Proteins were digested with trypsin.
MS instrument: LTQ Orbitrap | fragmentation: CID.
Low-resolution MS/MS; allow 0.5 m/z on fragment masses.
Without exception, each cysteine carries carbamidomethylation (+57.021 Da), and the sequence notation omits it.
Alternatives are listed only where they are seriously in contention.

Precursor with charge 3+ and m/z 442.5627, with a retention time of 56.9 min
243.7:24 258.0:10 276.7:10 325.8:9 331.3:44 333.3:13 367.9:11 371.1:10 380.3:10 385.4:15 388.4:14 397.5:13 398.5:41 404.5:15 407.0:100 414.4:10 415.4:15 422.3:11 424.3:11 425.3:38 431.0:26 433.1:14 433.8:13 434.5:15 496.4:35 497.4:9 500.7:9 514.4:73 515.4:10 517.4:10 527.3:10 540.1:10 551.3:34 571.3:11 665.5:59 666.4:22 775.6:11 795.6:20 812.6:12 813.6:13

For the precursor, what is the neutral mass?
1324.666 Da, i.e. (m/z − 1.00728) × 3.

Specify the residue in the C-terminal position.
Lysine, K.

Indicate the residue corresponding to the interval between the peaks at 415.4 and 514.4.
The gap comes to 99.0. The residue that fits is valine (V), residue mass 99.1.

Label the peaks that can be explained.
258.0 b(5) 2+, 331.3 b(6) 2+, 333.3 y(5) 2+, 388.4 b(7) 2+, 404.5 y(3), 407.0 y(6) 2+, 415.4 b(4), 514.4 b(5), 515.4 b(5) isotope, 551.3 y(4), 665.5 y(5), 666.4 y(5) isotope, 775.6 b(7), 812.6 y(6)

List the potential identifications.
LAETVFNFQEK, high, 99%

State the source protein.
Cytoplasmic dynein 1 heavy chain 1 (Dync1h1, Q9JHU4), residues 834 to 844.

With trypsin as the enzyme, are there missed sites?
Missed cleavages: none.